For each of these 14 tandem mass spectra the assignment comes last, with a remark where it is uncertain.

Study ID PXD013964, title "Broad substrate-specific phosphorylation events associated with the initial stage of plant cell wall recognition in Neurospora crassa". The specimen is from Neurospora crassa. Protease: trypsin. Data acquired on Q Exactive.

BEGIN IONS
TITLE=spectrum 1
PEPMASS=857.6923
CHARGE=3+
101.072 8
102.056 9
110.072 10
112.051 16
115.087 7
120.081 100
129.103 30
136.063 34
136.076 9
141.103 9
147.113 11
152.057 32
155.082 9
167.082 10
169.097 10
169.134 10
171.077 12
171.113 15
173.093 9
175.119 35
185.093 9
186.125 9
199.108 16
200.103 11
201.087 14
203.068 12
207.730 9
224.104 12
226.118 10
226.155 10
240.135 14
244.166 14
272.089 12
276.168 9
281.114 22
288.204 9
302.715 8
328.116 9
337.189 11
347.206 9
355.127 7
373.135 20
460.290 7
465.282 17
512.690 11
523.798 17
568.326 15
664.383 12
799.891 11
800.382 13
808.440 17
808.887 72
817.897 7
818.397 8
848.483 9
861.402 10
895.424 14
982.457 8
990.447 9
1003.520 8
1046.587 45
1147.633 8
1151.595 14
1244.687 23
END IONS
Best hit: (ac)-ASFHSHS(ph)PS(ph)PPAALSPDDAPQPR
Reliability: long shot, 25%
Lower-ranked matches: (ac)-ASFHS(ph)HS(ph)PSPPAALSPDDAPQPR [long shot, 10%]; (ac)-ASFHSHS(ph)PSPPAALS(ph)PDDAPQPR [long shot, 5%]; (ac)-ASFHS(ph)HSPS(ph)PPAALSPDDAPQPR [long shot, 5%]; something unlisted [toss-up, 55%]
Peak labels for the leading candidate:
imm. F	120.081
y1	175.119
y5	568.326
PAA internal	240.135
b2	201.087
y8	895.424
PPAA internal	337.189
imm. H	110.072
a2	173.093
PDD internal	328.116
y9	982.457
imm. Q	101.072

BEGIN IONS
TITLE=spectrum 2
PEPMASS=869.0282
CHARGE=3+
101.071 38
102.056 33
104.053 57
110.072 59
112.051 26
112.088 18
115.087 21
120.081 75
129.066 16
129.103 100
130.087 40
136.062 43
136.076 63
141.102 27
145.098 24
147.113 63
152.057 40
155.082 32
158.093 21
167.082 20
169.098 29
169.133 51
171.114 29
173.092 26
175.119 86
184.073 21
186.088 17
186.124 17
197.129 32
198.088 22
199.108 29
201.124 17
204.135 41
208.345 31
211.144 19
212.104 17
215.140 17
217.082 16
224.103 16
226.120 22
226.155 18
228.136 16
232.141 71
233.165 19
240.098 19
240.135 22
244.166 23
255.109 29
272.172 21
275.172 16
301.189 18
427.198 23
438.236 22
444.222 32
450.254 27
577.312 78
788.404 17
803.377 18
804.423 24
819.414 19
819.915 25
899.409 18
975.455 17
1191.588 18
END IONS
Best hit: TASGQSAQQQGLGGS(ph)GFGGM(ox)HDAFGR
Reliability: toss-up, 45%
Lower-ranked matches: TASGQS(ph)AQQQGLGGSGFGGM(ox)HDAFGR [long shot, 5%]; TAS(ph)GQSAQQQGLGGSGFGGM(ox)HDAFGR [long shot, 5%]; something unlisted [toss-up, 45%]
Peak labels for the leading candidate:
y1	175.119
imm. F	120.081
y2	232.141
imm. H	110.072
imm. M	104.053
imm. Q	101.071
b2-H2O	155.082
y4	450.254
b2	173.092
a2	145.098
b5-H2O	427.198
y1-NH3	158.093
imm. R-NH3	112.088
y9-CH4SO	899.409
GLG internal	228.136

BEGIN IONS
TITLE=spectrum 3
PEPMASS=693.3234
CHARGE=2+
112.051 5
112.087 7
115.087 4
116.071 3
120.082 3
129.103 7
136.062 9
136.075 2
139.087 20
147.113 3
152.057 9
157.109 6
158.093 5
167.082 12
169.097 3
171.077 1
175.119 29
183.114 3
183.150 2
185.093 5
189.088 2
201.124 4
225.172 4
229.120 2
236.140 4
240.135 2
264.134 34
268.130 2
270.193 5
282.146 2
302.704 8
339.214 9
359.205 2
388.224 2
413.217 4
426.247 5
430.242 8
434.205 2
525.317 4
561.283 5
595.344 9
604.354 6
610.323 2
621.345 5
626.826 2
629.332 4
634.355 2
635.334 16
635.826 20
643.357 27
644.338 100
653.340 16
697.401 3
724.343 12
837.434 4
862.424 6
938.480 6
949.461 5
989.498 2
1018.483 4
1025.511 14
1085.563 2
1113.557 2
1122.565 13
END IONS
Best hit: RLS(ph)SPSLSSSER
Reliability: very likely, 85%
Lower-ranked matches: something unlisted [long shot, 15%]
Elemental formula: C52H93N18O24P; Protein's organism: Neurospora crassa
Peak labels:
precursor-H3PO4²⁺	644.338
y1	175.119
b3-H3PO4	339.214
imm. R-NH3	112.087
y8	862.424
y1-H2O	157.109
b4-H3PO4	426.247
y1-NH3	158.093
b2	270.193
y9	949.461
y10-H3PO4	1018.483
b6-H3PO4	610.323
b11-H3PO4	1113.557

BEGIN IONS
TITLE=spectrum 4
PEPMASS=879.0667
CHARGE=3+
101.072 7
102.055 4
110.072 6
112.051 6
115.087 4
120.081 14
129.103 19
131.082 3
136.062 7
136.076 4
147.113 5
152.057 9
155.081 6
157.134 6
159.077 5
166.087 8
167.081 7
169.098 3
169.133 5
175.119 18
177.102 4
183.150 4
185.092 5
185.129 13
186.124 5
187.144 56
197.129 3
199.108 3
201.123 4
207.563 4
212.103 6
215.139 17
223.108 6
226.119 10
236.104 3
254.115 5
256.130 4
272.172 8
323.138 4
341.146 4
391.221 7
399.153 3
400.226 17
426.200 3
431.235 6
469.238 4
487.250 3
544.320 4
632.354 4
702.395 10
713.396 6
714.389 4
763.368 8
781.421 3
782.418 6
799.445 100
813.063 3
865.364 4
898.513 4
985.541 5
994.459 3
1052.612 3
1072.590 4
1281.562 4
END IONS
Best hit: TISDPQHTNSMS(ph)PSSSVPGTLNAAR
Reliability: likely, 75%
Lower-ranked matches: TISDPQHTNS(ph)MSPSSSVPGTLNAAR [long shot, 10%]; TISDPQHTNSMSPS(ph)SSVPGTLNAAR [long shot, 5%]; something unlisted [long shot, 10%]
Protein's organism: Neurospora crassa
Peak labels for the leading candidate:
y8	799.445
a2	187.144
y1	175.119
y8²⁺	400.226
b2	215.139
y7	702.395
PQ internal	226.119
imm. Q	101.072
PS-H2O internal	167.081
y8-H2O²⁺	391.221
y8-NH3	782.418
PG internal	155.081
y4	431.235
imm. H	110.072
y10	985.541
PS internal	185.092
GT internal	159.077
y11	1072.590
y9	898.513
PGT internal	256.130
b12-H3PO4	1281.562
DPQ internal	341.146
y5	544.320
IS internal	201.123
GT-CO internal	131.082
b9	994.459
y8-H2O	781.421
b2-H2O	197.129

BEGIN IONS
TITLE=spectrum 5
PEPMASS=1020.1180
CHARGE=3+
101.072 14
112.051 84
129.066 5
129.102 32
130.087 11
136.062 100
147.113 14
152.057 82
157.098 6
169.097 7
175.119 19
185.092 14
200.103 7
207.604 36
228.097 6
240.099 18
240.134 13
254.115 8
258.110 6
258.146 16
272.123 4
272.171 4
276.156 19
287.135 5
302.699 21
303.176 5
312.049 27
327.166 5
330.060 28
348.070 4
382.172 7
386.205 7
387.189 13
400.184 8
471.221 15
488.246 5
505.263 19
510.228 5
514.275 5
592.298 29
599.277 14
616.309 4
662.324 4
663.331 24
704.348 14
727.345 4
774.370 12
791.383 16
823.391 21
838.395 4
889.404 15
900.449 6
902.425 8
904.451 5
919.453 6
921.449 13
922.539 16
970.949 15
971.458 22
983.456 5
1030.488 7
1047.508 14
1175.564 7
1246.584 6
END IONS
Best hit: ASSVAS(ph)NC(cam)SVEQIPSSQAQQQQASTQEK
Reliability: long shot, 30%
Lower-ranked matches: ASS(ph)VASNC(cam)SVEQIPSSQAQQQQASTQEK [long shot, 25%]; AS(ph)SVASNC(cam)SVEQIPSSQAQQQQASTQEK [long shot, 15%]; ASSVASNC(cam)S(ph)VEQIPSSQAQQQQASTQEK [long shot, 10%]; something unlisted [long shot, 20%]
Protein's organism: Neurospora crassa
Peak labels for the leading candidate:
y1-H2O	129.102
y5	592.298
y6	663.331
y15²⁺	823.391
y2	276.156
y4	505.263
y7	791.383
y2-H2O	258.146
PSSQA internal	471.221
y1	147.113
y9	1047.508
b7-H3PO4	599.277
imm. Q	101.072
y3-NH3	387.189
y7-NH3	774.370
y1-NH3	130.087
y8-NH3	902.425
PSSQ internal	400.184
PSS-H2O internal	254.115
y9-NH3	1030.488
y10	1175.564
y3-H2O	386.205
y8	919.453
b3-H2O	228.097
b4-H2O	327.166
SQA internal	287.135
PSS internal	272.123

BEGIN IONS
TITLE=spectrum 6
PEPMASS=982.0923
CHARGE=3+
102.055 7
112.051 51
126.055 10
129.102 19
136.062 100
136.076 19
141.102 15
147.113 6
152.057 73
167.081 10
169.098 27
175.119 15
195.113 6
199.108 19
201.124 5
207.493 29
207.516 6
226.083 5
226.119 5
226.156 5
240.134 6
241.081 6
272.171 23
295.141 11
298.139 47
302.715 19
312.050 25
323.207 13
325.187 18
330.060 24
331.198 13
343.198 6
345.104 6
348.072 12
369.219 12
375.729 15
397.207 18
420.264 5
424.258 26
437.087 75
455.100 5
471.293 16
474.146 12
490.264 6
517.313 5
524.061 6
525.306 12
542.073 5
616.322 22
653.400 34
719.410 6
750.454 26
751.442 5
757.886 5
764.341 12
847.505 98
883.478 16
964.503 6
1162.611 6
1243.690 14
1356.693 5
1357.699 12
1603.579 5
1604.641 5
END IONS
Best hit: DDNEPS(ph)PARSQS(ph)GEAPAEVPPPPKPSK
Reliability: toss-up, 45%
Lower-ranked matches: DDNEPS(ph)PARS(ph)QSGEAPAEVPPPPKPSK [toss-up, 40%]; DDNEPSPARS(ph)QS(ph)GEAPAEVPPPPKPSK [long shot, 5%]
Protein's organism: Neurospora crassa
Peak labels for the leading candidate:
y8	847.505
EAP internal	298.139
y6	653.400
y7	750.454
y8²⁺	424.258
y1-H2O	129.102
PAEV internal	397.207
y7²⁺	375.729
y3	331.198
PPK internal	323.207
b4	474.146
imm. E	102.055
y1	147.113
APA internal	240.134
b3	345.104
PPPK internal	420.264
PPPPK internal	517.313

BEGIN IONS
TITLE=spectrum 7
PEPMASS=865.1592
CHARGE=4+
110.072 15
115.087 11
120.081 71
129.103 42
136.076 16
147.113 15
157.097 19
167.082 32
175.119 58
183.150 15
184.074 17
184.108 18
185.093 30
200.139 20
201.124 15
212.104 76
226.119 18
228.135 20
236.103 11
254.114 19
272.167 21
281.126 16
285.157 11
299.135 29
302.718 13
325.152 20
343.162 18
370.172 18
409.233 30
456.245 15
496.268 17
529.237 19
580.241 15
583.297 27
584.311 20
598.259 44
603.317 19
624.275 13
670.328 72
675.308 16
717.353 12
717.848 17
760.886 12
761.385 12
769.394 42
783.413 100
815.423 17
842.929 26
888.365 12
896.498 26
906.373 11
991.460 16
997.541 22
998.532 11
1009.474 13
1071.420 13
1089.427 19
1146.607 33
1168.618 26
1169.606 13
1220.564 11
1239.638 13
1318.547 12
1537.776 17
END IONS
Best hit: ERQDS(ph)PIGGSPNPSSALFPSNAGNTILSSSPHR
Reliability: near certain, 99%
Elemental formula: C142H226N45O54P; Protein's organism: Neurospora crassa
Peak labels:
y7	783.413
PN internal	212.104
y6	670.328
imm. F	120.081
y1	175.119
b5-H3PO4	598.259
y15²⁺	769.394
SP-H2O internal	167.082
y3	409.233
SP internal	185.093
SPN internal	299.135
y5	583.297
y8	896.498
y11	1168.618
y16²⁺	842.929
y9	997.541
IGG internal	228.135
b10-H2O	1089.427
SP-CO internal	157.097
PSSALF internal	603.317
b4	529.237
PSSA internal	343.162
PN-CO internal	184.108
PSNA internal	370.172
y15	1537.776
y4	496.268
SPN-H2O internal	281.126
imm. H	110.072
PSSAL internal	456.245
LS internal	201.124
y12	1239.638
y15-NH3²⁺ isotope	761.385
b7-H2O	888.365
y15-NH3²⁺	760.886
b12	1318.547
b12-H3PO4	1220.564
b7	906.373

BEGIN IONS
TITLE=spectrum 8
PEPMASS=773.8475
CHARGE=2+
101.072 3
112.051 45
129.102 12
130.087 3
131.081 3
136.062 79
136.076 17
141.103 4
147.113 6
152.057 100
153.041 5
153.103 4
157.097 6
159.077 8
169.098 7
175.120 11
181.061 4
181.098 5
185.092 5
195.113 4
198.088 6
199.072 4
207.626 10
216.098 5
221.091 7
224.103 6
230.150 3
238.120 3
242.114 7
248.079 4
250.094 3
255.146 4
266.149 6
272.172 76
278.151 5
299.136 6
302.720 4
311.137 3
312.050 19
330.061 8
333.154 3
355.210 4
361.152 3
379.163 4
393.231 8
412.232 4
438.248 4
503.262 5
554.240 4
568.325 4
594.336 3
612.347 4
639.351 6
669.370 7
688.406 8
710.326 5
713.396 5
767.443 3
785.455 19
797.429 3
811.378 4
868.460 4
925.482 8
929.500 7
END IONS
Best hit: YGTGTGAQTGVTT(ph)PR
Reliability: very likely, 95%
Elemental formula: C61H100N19O26P; Protein's organism: Neurospora crassa
Peak labels:
y2	272.172
imm. Y	136.076
y1	175.120
b2	221.091
GTG-H2O internal	198.088
GTG internal	216.098
y6	710.326
y7-H3PO4	713.396
y3-H3PO4	355.210
y6-H3PO4	612.347
y4	554.240
b4	379.163
y2-NH3	255.146
y7	811.378
b4-H2O	361.152
imm. Q	101.072

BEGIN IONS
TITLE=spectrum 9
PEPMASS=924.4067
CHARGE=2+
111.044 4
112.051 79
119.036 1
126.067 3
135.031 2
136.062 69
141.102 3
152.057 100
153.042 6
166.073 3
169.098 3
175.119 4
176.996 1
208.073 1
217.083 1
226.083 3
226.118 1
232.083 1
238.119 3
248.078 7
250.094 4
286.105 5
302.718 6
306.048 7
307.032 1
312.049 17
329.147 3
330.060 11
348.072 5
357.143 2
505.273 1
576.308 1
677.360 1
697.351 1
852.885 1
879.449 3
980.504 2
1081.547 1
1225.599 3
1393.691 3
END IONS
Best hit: SES(ph)APAGSTTTTTATTQR
Reliability: likely, 80%
Lower-ranked matches: S(ph)ESAPAGSTTTTTATTQR [long shot, 10%]
Protein's organism: Neurospora crassa
Peak labels for the leading candidate:
b3-H3PO4	286.105
y1	175.119
y14	1393.691
y12	1225.599
y8	879.449
b4-H3PO4	357.143
y9	980.504
y5	576.308
y4	505.273
y6	677.360
y10	1081.547
y14²⁺	697.351
b2	217.083

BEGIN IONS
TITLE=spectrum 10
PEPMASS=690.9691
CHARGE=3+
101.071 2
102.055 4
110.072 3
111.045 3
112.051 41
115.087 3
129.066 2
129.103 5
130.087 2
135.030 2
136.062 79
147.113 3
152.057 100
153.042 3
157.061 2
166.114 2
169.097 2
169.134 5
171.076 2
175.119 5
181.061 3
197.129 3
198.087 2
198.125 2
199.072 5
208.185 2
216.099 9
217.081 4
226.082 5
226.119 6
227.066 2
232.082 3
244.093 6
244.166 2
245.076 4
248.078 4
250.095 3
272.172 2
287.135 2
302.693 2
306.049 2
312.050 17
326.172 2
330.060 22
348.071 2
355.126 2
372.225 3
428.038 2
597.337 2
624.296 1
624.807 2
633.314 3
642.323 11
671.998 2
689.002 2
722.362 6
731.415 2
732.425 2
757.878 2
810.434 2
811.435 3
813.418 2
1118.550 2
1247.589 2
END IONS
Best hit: NESQAPVESSDSRPTT(ph)SAK
Reliability: long shot, 20%
Lower-ranked matches: NESQAPVESSDSRPTTS(ph)AK [long shot, 20%]; NESQAPVESSDSRPT(ph)TSAK [long shot, 15%]; NESQAPVESSDS(ph)RPTTSAK [long shot, 15%]; something unlisted [long shot, 30%]
Peak labels for the leading candidate:
a2	216.099
b2	244.093
y14-H3PO4²⁺	722.362
b2-H2O	226.082
y1-H2O	129.103
imm. E	102.055
y1	147.113
imm. Q	101.071
y15-H3PO4²⁺	757.878
y11-H3PO4	1118.550
b2-NH3	227.066
y1-NH3	130.087
y12-H3PO4	1247.589
y12-H3PO4²⁺	624.296

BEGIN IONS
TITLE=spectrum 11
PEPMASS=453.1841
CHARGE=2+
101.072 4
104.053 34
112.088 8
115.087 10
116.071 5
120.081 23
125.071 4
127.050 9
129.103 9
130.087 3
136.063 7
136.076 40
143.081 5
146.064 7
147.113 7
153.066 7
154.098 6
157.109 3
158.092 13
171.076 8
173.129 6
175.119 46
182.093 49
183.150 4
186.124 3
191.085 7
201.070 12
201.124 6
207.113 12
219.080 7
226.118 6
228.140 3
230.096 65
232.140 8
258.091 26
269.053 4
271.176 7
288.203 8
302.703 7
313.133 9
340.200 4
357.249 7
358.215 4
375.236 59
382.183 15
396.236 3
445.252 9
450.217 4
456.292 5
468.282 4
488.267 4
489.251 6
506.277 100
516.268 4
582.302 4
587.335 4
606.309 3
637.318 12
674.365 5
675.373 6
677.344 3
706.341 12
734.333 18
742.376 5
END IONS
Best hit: TS(ph)MMSLR
Reliability: very likely, 85%
Lower-ranked matches: T(ph)SMMSLR [long shot, 15%]
Elemental formula: C32H61N10O14PS2; Protein's organism: Neurospora crassa
Peak labels for the leading candidate:
y4	506.277
y3	375.236
y1	175.119
imm. M	104.053
y1-NH3	158.092
y5	637.318
y6-H3PO4	706.341
b2-H3PO4	171.076
y2	288.203
imm. R-NH3	112.088
y2-NH3	271.176
y4-NH3	489.251
y4-H2O	488.267
b2	269.053
y1-H2O	157.109

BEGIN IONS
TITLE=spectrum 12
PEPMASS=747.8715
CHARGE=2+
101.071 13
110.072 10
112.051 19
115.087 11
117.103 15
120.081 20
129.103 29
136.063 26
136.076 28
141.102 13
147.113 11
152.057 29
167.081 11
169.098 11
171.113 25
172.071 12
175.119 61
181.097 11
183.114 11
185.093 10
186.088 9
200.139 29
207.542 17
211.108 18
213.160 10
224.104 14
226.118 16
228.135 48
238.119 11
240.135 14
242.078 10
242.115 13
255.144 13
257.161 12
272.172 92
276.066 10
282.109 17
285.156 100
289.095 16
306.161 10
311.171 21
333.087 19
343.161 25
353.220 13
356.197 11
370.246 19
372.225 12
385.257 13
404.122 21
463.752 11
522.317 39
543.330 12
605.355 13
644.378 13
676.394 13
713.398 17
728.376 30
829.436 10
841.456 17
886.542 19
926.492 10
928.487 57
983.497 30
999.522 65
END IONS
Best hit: LGNIASQS(ph)TSAIPR
Reliability: very likely, 90%
Lower-ranked matches: LGNIAS(ph)QSTSAIPR [long shot, 5%]
Elemental formula: C59H104N19O24P; Protein's organism: Neurospora crassa
Peak labels for the leading candidate:
b3	285.156
y2	272.172
y10-H3PO4	999.522
y1	175.119
y9-H3PO4	928.487
b2	171.113
y7-H3PO4	713.398
y8-H3PO4	841.456
y3	385.257
y2-NH3	255.144
y6	644.378
imm. Q	101.071
a3	257.161
y5	543.330

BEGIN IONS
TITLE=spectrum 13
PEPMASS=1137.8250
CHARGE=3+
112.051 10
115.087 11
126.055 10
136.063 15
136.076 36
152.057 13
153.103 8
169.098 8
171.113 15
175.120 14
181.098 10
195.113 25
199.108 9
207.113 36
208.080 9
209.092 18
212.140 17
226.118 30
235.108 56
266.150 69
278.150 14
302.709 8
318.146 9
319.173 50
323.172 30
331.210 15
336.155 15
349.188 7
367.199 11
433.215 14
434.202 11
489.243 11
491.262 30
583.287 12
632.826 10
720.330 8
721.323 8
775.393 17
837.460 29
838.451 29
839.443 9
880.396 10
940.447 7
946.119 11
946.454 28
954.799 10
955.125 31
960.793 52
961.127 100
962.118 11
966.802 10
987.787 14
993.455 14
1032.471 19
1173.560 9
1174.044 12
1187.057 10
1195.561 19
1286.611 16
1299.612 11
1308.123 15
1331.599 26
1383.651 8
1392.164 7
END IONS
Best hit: YATPPAPQPS(ph)TSRPPS(ph)GLDGQNPSQSAENGSR
Reliability: long shot, 20%
Lower-ranked matches: YATPPAPQPSTS(ph)RPPS(ph)GLDGQNPSQSAENGSR [long shot, 15%]; YATPPAPQPS(ph)TS(ph)RPPSGLDGQNPSQSAENGSR [long shot, 15%]; YATPPAPQPST(ph)SRPPS(ph)GLDGQNPSQSAENGSR [long shot, 10%]; something unlisted [toss-up, 40%]
Peak labels for the leading candidate:
PPA internal	266.150
b2	235.108
y3	319.173
imm. Y	136.076
a2	207.113
PQP internal	323.172
PPAPQ internal	491.262
y13	1331.599
y10	1032.471
b3	336.155
b4	433.215
y1	175.120
b6-H2O	583.287
ATPP internal	367.199
b3-H2O	318.146
y7	720.330

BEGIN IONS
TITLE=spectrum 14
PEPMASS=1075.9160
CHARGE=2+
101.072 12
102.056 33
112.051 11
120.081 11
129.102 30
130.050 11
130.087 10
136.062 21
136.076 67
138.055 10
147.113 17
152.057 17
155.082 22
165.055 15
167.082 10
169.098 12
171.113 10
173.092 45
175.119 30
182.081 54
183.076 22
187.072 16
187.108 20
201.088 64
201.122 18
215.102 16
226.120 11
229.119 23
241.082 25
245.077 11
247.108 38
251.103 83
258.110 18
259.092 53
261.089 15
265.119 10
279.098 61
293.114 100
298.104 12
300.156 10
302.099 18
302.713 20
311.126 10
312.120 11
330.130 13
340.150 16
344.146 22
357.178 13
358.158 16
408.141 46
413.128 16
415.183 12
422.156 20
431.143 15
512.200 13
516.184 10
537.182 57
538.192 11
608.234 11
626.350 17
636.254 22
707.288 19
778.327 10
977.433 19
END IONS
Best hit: DYEEVAADSMEGEDVEAEY
Reliability: very likely, 90%
Elemental formula: C89H127N19O41S; Protein's organism: Neurospora crassa
Peak labels:
y2-H2O	293.114
a2	251.103
imm. Y	136.076
b2	279.098
b4	537.182
y1	182.081
b3	408.141
imm. E	102.056
b5	636.254
EDV internal	344.146
YEE internal	422.156
b6	707.288
AAD internal	258.110
GED internal	302.099
b2-H2O	261.089
EGED internal	431.143
EAE internal	330.130
VAAD internal	357.178
DVEA internal	415.183
EAE-H2O internal	312.120
b7	778.327
y2	311.126
EVA internal	300.156